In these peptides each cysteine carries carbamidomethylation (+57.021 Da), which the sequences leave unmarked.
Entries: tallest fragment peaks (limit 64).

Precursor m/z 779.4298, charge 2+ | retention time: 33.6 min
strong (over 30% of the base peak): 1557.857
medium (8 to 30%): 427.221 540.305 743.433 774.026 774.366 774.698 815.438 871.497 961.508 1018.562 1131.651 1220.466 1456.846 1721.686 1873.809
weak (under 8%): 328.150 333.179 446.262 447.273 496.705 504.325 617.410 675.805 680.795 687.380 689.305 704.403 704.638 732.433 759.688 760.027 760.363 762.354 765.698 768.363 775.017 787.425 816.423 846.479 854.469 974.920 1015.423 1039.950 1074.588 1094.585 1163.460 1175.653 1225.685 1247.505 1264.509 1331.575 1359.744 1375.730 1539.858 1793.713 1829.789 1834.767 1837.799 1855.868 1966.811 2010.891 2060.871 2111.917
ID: TPEVLFQPSLIGKE
Confidence: 0.99
Close rivals: none
Modifications: none; Elemental formula: C72H116N16O22; Explained intensity: 46%; Backbone bonds with an ion: 8 of 13; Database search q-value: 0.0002; Source protein: Actin-1 (L914_14321, W2IIE4); Protein's organism: Phytophthora nicotianae; Stretches of unproven order: T1-P2, P8-L10, G12-E14
Fragment matches:
328.150 → b3
333.179 → y3
427.221 → b4
446.262 → y4
540.305 → b5
687.380 → b6
743.433 → y7
815.438 → b7
854.469 → y8-NH3
871.497 → y8
1018.562 → y9
1094.585 → b10-H2O
1131.651 → y10
1225.685 → b11
1359.744 → y12
1557.857 → precursor

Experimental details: The specimen is from Phytophthora nicotianae. Sample details: material: zoospore flagella membrane fraction; time: zoospore stage; medium: V8 liquid medium, then 2% water agar for 7 days, zoospores released in water; extract: membrane-enriched (Mem-PER), SDS-PAGE gel band in-gel tryptic digest. Enzyme used for proteolysis: trypsin. Instrument of acquisition: timsTOF Pro.